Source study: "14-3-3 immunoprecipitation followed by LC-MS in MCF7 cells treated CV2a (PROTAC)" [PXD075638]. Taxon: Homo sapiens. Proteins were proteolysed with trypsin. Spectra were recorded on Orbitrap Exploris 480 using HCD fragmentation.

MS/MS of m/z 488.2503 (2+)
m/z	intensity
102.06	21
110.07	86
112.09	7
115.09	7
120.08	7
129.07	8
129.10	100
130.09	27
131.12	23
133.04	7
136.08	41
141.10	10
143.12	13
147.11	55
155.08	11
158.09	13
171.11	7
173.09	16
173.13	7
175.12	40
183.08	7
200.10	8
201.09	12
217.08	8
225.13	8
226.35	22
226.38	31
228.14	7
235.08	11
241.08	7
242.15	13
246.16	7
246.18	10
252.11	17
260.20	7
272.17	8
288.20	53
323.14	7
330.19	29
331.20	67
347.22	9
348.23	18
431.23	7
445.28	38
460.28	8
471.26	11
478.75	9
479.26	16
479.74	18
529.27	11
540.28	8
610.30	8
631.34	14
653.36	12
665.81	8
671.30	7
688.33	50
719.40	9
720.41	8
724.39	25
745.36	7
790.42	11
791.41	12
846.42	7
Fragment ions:
mz,ion
175.12,y1
272.17,y2
653.36,y5
724.39,y6
431.23,y7++
252.11,b2
323.14,b3
158.09,y1-NH3
235.08,b2-NH3
479.74,parent-NH3++
110.07,H immonium
112.09,R-NH3 immonium
Candidate sequences:
1. NHALHMPR	99%
PTMs: none; Molecular formula: C41H66N16O10S; Monoisotopic mass: 974.4869 Da; Mass error: -0.8 ppm; Intensity explained: 21%; Bonds covered: 5 of 7; Taxon: Homo sapiens; Residues the ladder does not order: L4-M6